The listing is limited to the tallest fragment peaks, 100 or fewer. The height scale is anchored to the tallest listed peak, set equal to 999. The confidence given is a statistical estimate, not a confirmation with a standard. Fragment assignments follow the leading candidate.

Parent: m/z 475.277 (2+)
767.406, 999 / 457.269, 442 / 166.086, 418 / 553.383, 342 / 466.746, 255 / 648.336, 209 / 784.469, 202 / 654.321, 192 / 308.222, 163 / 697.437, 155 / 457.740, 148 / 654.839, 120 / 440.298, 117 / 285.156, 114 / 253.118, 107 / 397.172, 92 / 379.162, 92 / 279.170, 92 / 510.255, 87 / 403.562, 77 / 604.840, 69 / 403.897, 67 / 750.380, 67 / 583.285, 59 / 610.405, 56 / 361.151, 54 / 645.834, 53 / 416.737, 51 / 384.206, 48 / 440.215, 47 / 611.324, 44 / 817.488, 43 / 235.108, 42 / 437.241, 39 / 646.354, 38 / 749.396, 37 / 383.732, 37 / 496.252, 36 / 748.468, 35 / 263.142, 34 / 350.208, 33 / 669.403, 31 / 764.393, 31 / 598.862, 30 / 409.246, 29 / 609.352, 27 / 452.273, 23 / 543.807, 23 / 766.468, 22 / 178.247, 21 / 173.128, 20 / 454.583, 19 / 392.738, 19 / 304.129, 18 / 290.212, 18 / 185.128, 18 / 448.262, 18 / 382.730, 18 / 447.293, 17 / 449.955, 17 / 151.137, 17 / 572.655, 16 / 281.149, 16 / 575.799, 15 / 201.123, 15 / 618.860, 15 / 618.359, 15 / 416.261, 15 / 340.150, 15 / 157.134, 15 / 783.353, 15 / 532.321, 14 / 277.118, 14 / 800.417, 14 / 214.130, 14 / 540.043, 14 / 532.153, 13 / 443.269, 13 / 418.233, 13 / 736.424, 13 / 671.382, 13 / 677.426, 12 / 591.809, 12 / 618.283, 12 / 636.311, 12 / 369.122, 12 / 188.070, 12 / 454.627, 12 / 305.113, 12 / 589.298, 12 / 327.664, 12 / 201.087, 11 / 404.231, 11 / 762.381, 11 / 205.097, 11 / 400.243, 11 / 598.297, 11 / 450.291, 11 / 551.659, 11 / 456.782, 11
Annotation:
- 166.09: y1
- 553.38: b5
- 784.47: b8
- 697.44: b7
- 440.30: b4
- 253.12: y2
- 397.17: y4
- 379.16: y4-H2O
- 510.26: y5
- 610.41: b6
- 235.11: y2-H2O
- 383.73: b8-H2O 2+
- 392.74: b8 2+
- 340.15: y3
- 214.13: b2
- 736.42: y7
Assignment: GRILIGSSF 99%
Modifications: none; Cleavages seen: 6 of 8; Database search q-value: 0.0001; Stretches of unproven order: G1-R2

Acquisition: The sample originates from Homo sapiens. Conditions of this sample: material: CD34-enriched hematopoietic progenitor cells from mobilized blood; clinical group: benign (no hematological malignancy); extract: HLA class I peptides (W6/32 immunoaffinity); method: nano-LC-MS/MS, Orbitrap Fusion Lumos, CID, positive. The peptides were not produced by a protease digestion step. The spectra were recorded with CID fragmentation.